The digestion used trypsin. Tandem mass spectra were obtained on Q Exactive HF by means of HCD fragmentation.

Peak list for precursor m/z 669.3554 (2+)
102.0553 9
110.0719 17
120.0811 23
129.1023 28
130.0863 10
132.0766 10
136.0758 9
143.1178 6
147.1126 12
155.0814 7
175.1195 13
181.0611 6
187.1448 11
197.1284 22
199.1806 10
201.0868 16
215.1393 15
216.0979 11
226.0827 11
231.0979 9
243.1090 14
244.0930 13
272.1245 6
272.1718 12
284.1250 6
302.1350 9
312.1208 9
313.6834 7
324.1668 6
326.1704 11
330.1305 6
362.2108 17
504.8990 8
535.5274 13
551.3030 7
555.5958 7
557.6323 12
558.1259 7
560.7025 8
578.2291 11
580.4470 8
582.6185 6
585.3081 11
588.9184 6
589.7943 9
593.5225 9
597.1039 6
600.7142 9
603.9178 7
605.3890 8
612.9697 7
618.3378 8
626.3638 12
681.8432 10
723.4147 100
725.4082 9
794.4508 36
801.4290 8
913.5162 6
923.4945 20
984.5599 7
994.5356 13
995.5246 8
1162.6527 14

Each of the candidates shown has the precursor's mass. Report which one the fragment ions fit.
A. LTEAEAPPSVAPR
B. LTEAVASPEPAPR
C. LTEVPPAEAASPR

A, that is, LTEAEAPPSVAPR.

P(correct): 0.99
Explained peaks: 102.0553 E immonium | 175.1195 y1+ | 187.1448 a2+ | 197.1284 b2-H2O+ | 215.1393 b2+ | 272.1245 int(AEA) | 272.1718 y2+ | 284.1250 int(TEA-H2O) | 302.1350 int(TEA) | 312.1208 int(EAE-H2O) | 313.6834 y6++ | 326.1704 b3-H2O+ | 330.1305 int(EAE) | 362.2108 y7++ | 626.3638 y6+ | 723.4147 y7+ | 794.4508 y8+ | 923.4945 y9+ | 994.5356 y10+